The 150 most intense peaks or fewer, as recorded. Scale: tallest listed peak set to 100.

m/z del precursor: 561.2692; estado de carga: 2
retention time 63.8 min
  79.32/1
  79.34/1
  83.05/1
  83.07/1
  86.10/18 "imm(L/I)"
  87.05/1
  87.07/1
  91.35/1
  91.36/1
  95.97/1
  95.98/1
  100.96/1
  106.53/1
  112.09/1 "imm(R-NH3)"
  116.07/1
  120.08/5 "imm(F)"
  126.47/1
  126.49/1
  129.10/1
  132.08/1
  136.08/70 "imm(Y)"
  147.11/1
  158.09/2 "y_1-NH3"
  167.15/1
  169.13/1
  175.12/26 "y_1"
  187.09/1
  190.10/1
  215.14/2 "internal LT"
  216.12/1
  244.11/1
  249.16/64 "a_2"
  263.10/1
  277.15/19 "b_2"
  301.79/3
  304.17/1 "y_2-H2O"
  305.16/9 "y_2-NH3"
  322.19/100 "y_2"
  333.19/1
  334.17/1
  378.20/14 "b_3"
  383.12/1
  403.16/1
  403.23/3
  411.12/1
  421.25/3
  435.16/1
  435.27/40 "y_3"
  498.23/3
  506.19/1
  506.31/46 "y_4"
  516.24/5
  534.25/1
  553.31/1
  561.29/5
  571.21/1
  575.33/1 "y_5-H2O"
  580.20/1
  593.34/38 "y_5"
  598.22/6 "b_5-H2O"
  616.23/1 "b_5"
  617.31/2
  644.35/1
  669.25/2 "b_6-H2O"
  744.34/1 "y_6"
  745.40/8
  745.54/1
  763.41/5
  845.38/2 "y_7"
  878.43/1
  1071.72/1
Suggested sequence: YLTC[Trioxidation]SAIFR
Certainty: 90%
Elemental formula: C49H76N12O16S; Calculated monoisotopic mass: 1120.5223 Da; Matched intensity: 87%; Backbone bonds with an ion: 7 of 8; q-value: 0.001; Neutral mass: 1120.524 Da; Order not shown by the fragments: Y1-L2

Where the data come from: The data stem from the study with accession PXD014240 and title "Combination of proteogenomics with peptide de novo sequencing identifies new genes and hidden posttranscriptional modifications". Sample from Sordaria macrospora. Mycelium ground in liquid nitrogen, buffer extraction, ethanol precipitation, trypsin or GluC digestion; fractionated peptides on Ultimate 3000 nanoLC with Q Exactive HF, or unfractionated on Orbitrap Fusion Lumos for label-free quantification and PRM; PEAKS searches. Protein cleavage by trypsin.